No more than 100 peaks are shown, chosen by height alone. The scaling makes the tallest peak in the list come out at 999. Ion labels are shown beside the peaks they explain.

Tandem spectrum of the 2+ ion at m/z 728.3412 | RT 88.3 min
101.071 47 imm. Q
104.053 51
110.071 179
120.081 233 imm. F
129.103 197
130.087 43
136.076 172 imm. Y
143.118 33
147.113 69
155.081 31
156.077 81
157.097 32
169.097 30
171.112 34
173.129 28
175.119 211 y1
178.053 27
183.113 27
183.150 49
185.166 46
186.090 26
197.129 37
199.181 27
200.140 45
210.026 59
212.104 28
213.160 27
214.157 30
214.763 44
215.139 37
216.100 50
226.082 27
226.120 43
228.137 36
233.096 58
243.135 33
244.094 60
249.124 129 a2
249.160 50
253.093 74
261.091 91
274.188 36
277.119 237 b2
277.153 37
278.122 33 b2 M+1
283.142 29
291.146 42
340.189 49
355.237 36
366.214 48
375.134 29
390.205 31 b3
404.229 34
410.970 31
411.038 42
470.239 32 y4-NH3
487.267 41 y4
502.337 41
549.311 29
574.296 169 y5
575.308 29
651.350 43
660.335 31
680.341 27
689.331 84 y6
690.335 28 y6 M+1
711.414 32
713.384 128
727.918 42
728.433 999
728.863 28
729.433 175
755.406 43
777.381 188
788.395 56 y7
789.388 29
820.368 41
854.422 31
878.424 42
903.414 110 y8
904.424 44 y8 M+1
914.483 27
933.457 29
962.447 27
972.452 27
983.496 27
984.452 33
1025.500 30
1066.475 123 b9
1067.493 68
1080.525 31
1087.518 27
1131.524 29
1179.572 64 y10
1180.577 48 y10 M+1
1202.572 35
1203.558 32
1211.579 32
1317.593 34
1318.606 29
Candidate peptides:
1. FEIYDVDSPSQR: 99%
Modified residues: none; Calculated mass: 1454.6678 Da; Cleavages seen: 9 of 11; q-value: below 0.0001; Protein: C2 domain-containing protein (DPMN_004836, A0A9D4MSB7); Precursor neutral mass: 1454.668 Da; Order not fixed by the main ion series: F1-E2, S10-Q11

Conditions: Sample source (organism): Dreissena rostriformis bugensis. Experimental condition: material: digestive gland. The protease here was trypsin. Tandem mass spectra were obtained on Q Exactive HF-X.